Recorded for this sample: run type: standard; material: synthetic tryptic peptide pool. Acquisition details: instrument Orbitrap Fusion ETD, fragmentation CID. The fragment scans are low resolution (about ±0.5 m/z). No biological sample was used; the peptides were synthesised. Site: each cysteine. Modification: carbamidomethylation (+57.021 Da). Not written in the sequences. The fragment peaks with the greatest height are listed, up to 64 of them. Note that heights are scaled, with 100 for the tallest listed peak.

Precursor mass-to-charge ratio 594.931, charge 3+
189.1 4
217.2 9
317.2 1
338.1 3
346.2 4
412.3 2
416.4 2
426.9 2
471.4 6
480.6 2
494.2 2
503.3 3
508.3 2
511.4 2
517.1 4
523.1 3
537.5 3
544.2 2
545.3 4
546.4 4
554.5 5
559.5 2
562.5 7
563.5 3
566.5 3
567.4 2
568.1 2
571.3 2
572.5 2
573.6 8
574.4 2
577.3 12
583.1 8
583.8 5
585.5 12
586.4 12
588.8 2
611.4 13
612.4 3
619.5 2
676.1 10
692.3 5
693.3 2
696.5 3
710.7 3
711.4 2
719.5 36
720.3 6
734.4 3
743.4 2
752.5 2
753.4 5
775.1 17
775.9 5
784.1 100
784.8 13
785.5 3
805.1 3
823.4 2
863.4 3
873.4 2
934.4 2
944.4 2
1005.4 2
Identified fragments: {"545.3": "y4", "692.3": "y5", "823.4": "y6", "554.5": "y8^2+", "676.1": "y10^2+", "719.5": "y11^2+", "784.1": "y12^2+", "217.2": "b2", "346.2": "b3", "546.4": "b9^2+", "805.1": "b13^2+", "934.4": "y7-17", "775.1": "y12-18^2+", "189.1": "a2", "611.4": "y9^2+ or b10-17^2+", "693.3": "y5 13C"}
Top candidate: SEESENRQMM[Oxidation]EQLR (95%); alternatively SEESENRQM[Oxidation]MEQLR (5%)
Modifications: oxidation on M10; Formula: C68H115N23O29S2; Calculated monoisotopic mass: 1781.7672 Da; Intensity explained: 56%; Bond coverage: 8 of 13; Measured neutral mass: 1781.771 Da; Order not shown by the fragments: S1-E2, E5-N6, R7-Q8, E11-L13